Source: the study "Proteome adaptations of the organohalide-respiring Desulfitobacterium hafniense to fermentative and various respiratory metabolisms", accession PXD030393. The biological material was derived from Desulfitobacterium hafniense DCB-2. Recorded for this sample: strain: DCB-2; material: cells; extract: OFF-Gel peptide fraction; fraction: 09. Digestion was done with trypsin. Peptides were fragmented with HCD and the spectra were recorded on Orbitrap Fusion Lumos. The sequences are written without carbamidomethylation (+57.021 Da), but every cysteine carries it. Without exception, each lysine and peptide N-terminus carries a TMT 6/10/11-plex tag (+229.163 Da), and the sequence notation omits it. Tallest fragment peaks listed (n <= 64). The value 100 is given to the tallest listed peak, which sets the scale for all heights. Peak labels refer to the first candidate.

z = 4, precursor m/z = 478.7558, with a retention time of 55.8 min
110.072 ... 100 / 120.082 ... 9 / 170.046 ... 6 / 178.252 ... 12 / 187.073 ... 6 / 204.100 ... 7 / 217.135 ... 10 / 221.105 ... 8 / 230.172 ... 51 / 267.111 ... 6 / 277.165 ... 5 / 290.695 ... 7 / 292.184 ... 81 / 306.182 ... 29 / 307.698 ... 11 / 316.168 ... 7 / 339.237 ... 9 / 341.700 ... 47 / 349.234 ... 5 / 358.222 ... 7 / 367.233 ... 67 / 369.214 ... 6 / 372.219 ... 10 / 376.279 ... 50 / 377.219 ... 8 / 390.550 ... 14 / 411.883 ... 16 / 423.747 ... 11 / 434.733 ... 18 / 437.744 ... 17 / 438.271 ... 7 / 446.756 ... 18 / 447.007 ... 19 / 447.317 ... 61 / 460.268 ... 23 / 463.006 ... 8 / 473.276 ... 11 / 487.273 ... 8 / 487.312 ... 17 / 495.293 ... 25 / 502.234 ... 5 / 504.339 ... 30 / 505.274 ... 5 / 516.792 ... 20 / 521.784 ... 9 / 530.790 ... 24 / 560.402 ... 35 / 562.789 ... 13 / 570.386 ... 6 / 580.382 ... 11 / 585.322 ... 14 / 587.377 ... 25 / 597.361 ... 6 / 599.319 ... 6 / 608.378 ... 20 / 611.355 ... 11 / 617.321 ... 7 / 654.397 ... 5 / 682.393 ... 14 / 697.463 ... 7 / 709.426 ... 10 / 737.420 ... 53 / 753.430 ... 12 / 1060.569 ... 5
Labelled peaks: 110.072 = imm H | 230.172 = intact tag | 376.279 = y1 | 504.339 = y2 | 587.377 = y3-CH4SO | 487.312 = y2-NH3 | 562.789 = b7²⁺ | 307.698 = b3²⁺ | 372.219 = b4²⁺ | 120.082 = imm F | 597.361 = b3-NH3 | 1060.569 = b7-CH4SO
Match: IRDEM[Oxidation]FSHM[Oxidation]QK - 0.99
Modified residues: oxidation on M5 and oxidation on M9 | Formula: C76[13C]8H136N20[15N]2O24S2 | Theoretical neutral mass: 1910.9748 Da | Matched intensity: 27% | Backbone bonds with an ion: 5 of 10 | From protein: ABC transporter related (Dhaf_2246, B8FSR6) | Residues: 126-136 | Taxon: Desulfitobacterium hafniense | Residues the ladder does not order: I1-D3, M5-S7, H8-M9
Apparently also in the isolation window: HAGIEHLAK, 3+, precursor 478.63. Ions: 438.271 = b2 | 447.317 = y2 | 495.293 = b3 | 560.402 = y3 | 608.378 = b4 | 697.463 = y4 | 737.420 = b5